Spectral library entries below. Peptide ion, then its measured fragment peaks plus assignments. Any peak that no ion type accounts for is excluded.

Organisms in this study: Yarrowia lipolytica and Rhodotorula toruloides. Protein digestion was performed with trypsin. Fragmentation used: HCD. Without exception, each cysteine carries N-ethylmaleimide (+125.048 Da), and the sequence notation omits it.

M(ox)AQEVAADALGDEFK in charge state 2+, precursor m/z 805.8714
129.102, int 3 y1-H2O
130.085, int 2 y1-NH3
147.112, int 4 y1
155.081, int 5 b2-CH4SO
191.084, int 18 a2
219.078, int 18 b2
258.107, int 12 QE internal
283.139, int 10 b3-CH4SO
294.180, int 8 y2
347.137, int 35 b3
405.212, int 7 y3-H2O
412.183, int 6 b4-CH4SO
423.223, int 9 y3
428.214, int 5 AQEV internal
448.185, int 4 a4
459.154, int 4 b4-NH3
476.180, int 31 b4
511.251, int 4 b5-CH4SO
547.253, int 7 a5
557.238, int 3 b5-H2O
575.247, int 14 b5
595.271, int 18 y5
687.831, int 10 y13-H2O 2+
708.356, int 25 y6
773.870, int 8 parent-CH4SO 2+
779.393, int 34 y7
796.872, int 4 parent-H2O 2+
894.418, int 56 y8
965.457, int 65 y9
1018.478, int 4 y10-H2O
1036.493, int 100 y10
1135.562, int 35 y11
1264.604, int 31 y12
1375.643, int 9 y13-NH3
1392.664, int 6 y13
Probability: 99%

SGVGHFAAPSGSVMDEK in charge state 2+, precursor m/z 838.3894
110.070, int 9 Imm-H
129.101, int 5 y1-H2O
130.085, int 5 y1-NH3
147.111, int 9 y1
167.092, int 4 GH-CO internal
195.086, int 8 GH internal
258.143, int 13 y2-H2O
276.153, int 30 y2
391.180, int 9 y3
410.211, int 22 a5
420.198, int 7 b5-H2O
438.207, int 32 b5
522.222, int 19 y4
528.244, int 5 b12 2+
557.280, int 14 a6
567.268, int 6 b6-H2O
585.274, int 39 b6
638.304, int 6 b7-H2O
656.311, int 34 b7
688.316, int 23 y13 2+
699.353, int 8 a8
709.342, int 6 b8-H2O
716.825, int 19 y14 2+
727.348, int 63 b8
765.339, int 9 y7
829.382, int 35 parent-H2O 2+
852.367, int 6 y8
931.416, int 6 y9-H2O
949.424, int 100 y9
1020.460, int 38 y10
1055.482, int 7 b12
1091.497, int 64 y11
1136.547, int 8 b13-H2O
1154.553, int 10 b13
1238.564, int 48 y12
1285.598, int 12 b14
1400.615, int 24 b15
1529.666, int 7 b16
Probability: 99%

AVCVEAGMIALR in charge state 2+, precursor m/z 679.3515
143.117, int 26 a2
171.113, int 10 b2
175.119, int 13 y1
300.138, int 30 VC-CO internal
322.191, int 5 y6-NH3 2+
328.133, int 17 VC internal
359.241, int 10 y3
399.172, int 35 b3
457.175, int 13 CVE internal
472.327, int 10 y4
528.212, int 10 CVEA internal
594.304, int 9 y10 2+
603.362, int 8 y5
660.391, int 49 y6
670.347, int 9 parent-H2O 2+
731.430, int 58 y7
860.473, int 100 y8
959.545, int 36 y9
1187.603, int 55 y10
Probability: 99%